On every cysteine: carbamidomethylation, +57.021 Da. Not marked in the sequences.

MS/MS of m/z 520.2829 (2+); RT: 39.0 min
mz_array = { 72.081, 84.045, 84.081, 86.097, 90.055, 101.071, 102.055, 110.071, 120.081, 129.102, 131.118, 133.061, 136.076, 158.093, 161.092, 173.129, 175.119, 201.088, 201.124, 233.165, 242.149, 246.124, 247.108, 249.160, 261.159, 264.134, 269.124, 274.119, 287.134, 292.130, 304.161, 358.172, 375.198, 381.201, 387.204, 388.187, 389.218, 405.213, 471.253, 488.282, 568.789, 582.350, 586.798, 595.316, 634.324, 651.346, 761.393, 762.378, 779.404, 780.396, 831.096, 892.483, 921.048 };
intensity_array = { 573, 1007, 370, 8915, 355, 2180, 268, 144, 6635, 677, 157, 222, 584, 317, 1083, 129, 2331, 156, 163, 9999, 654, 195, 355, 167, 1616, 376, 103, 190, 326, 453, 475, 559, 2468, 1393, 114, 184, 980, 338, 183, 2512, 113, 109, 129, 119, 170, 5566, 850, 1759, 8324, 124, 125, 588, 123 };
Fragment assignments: 175.119: y1 | 304.161: y2 | 375.198: y3 | 488.282: y4 | 651.346: y5 | 779.404: y6 | 892.483: y7 | 261.159: b2 | 389.218: b3 | 158.093: y1-17 | 287.134: y2-17 | 358.172: y3-17 | 471.253: y4-17 | 634.324: y5-17 | 761.393: y6-18 | 762.378: y6-17 | 381.201: y6-18(2+) | 233.165: a2 | 201.088: internal AE | 242.149: internal IQ | 264.134: internal QY-28 | 292.130: internal QY | 405.213: internal IQY | 84.045: Imm-E-18 | 86.097: Imm-L/I | 101.071: Imm-Q | 102.055: Imm-E | 120.081: Imm-F | 136.076: Imm-Y
Peptide candidates: {"FIQYIAER": "secure, 99%"}
Modifications: none
Error: +1.4 ppm
Explained intensity: 91%
Bond coverage: 7 of 7
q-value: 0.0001
Protein match: SEC7 domain-containing protein (SMACR_03809, A0A8S9A345)
Location: 643-650
Organism: Sordaria macrospora
Measured neutral mass: 1038.551 Da

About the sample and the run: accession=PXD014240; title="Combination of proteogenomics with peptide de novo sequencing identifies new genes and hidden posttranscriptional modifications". The sample analysed here came from Sordaria macrospora. Sample details: strain: R19027 (wild type); genotype: wild type; genome: PRJNA391581; material: mycelium; time: 7 days; medium: BMM liquid medium; method: trypsin digestion, pH 8. Proteolytic enzyme: trypsin.